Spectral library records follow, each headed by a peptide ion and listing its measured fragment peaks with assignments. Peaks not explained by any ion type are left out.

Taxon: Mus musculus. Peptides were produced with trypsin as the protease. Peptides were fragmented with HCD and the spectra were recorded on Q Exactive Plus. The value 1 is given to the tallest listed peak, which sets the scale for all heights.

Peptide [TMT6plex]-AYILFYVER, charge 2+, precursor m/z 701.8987
m/z 120.081: 0.529 "immonium F"
m/z 136.075: 0.544 "immonium Y"
m/z 158.092: 0.090 "y1-NH3+"
m/z 175.118: 0.532 "y1+"
m/z 230.169: 1.000 "cleaved tag"
m/z 273.211: 0.163 "a1+"
m/z 287.134: 0.064 "y2-NH3+"
m/z 301.206: 0.251 "b1+"
m/z 436.274: 0.067 "a2+"
m/z 464.269: 0.232 "b2+"
m/z 577.353: 0.243 "b3+"
m/z 690.437: 0.327 "b4+"
m/z 837.504: 0.263 "b5+"
m/z 1000.566: 0.064 "b6+"
m/z 1102.585: 0.068 "y8+"
Match confidence: 0.99

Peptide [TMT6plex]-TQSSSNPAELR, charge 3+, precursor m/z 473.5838
m/z 141.101: 0.155 "int PA-CO"
m/z 158.091: 0.125 "y1-NH3+"
m/z 169.096: 0.154 "int PA"
m/z 175.118: 0.414 "y1+"
m/z 202.081: 0.108 "int SN"
m/z 230.169: 0.541 "cleaved tag"
m/z 288.202: 0.600 "y2+"
m/z 293.170: 0.552 "y5++"
m/z 298.138: 0.198 "int PAE"
m/z 331.216: 0.318 "b1+"
m/z 417.243: 0.214 "y3+"
m/z 459.274: 0.501 "b2+"
m/z 488.280: 0.367 "y4+"
m/z 518.311: 0.123 "a3+"
m/z 528.296: 0.243 "b3-H2O+"
m/z 546.306: 0.380 "b3+"
m/z 568.307: 0.103 "y5-NH3+"
m/z 585.332: 1.000 "y5+"
m/z 605.341: 0.107 "a4+"
m/z 615.326: 0.124 "b4-H2O+"
m/z 633.337: 0.223 "b4+"
m/z 692.373: 0.149 "a5+"
m/z 699.371: 0.118 "y6+"
m/z 702.359: 0.179 "b5-H2O+"
m/z 720.367: 0.130 "b5+"
m/z 834.409: 0.104 "b6+"
Match confidence: 0.99

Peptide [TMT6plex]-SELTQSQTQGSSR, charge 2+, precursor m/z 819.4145
m/z 158.092: 0.174 "y1-NH3+"
m/z 175.118: 0.521 "y1+"
m/z 230.113: 0.194 "int TQ"
m/z 230.169: 1.000 "cleaved tag"
m/z 245.124: 0.159 "y2-NH3+"
m/z 262.150: 0.111 "y2+"
m/z 289.206: 0.208 "a1+"
m/z 317.201: 0.485 "b1+"
m/z 389.177: 0.126 "y4-NH3+"
m/z 406.203: 0.196 "y4+"
m/z 418.249: 0.400 "a2+"
m/z 446.243: 0.992 "b2+"
m/z 531.332: 0.178 "a3+"
m/z 534.262: 0.158 "y5+"
m/z 559.327: 0.528 "b3+"
m/z 635.305: 0.133 "y6+"
m/z 660.374: 0.349 "b4+"
m/z 788.433: 0.372 "b5+"
m/z 810.409: 0.360 "parent-H2O++"
m/z 810.908: 0.555 "parent-NH3++"
m/z 850.398: 0.264 "y8+"
m/z 875.464: 0.177 "b6+"
m/z 978.454: 0.168 "y9+"
m/z 1003.522: 0.187 "b7+"
m/z 1079.502: 0.368 "y10+"
m/z 1104.569: 0.146 "b8+"
m/z 1192.587: 0.291 "y11+"
m/z 1321.627: 0.133 "y12+"
Match confidence: 0.99

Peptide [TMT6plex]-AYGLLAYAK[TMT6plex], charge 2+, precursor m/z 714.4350
m/z 136.076: 0.106 "immonium Y"
m/z 230.170: 1.000 "cleaved tag"
m/z 273.212: 0.139 "a1+"
m/z 301.207: 0.315 "b1+"
m/z 376.275: 0.287 "y1+"
m/z 436.275: 0.059 "a2+"
m/z 447.312: 0.174 "y2+"
m/z 464.271: 0.151 "b2+"
m/z 521.292: 0.243 "b3+"
m/z 606.382: 0.119 "a4+"
m/z 610.376: 0.143 "y3+"
m/z 634.375: 0.228 "b4+"
m/z 681.412: 0.189 "y4+"
m/z 719.465: 0.040 "a5+"
m/z 747.460: 0.184 "b5+"
m/z 794.493: 0.070 "y5+"
m/z 818.497: 0.172 "b6+"
m/z 964.596: 0.058 "y7+"
m/z 981.562: 0.057 "b7+"
m/z 1127.666: 0.068 "y8+"
Match confidence: 0.99

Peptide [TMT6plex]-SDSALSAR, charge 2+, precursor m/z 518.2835
m/z 112.087: 0.049 "immonium R-NH3"
m/z 158.092: 0.273 "y1-NH3+"
m/z 159.076: 0.061 "int SA"
m/z 175.119: 0.627 "y1+"
m/z 229.129: 0.103 "y2-NH3+"
m/z 230.170: 1.000 "cleaved tag"
m/z 316.161: 0.154 "y3-NH3+"
m/z 317.201: 0.088 "b1+"
m/z 432.228: 0.228 "b2+"
m/z 562.301: 0.127 "a4+"
m/z 590.297: 0.419 "b4+"
m/z 604.339: 0.277 "y6+"
m/z 675.383: 0.055 "a5+"
m/z 703.380: 0.221 "b5+"
m/z 772.403: 0.106 "b6-H2O+"
m/z 790.413: 0.110 "b6+"
Match confidence: 0.99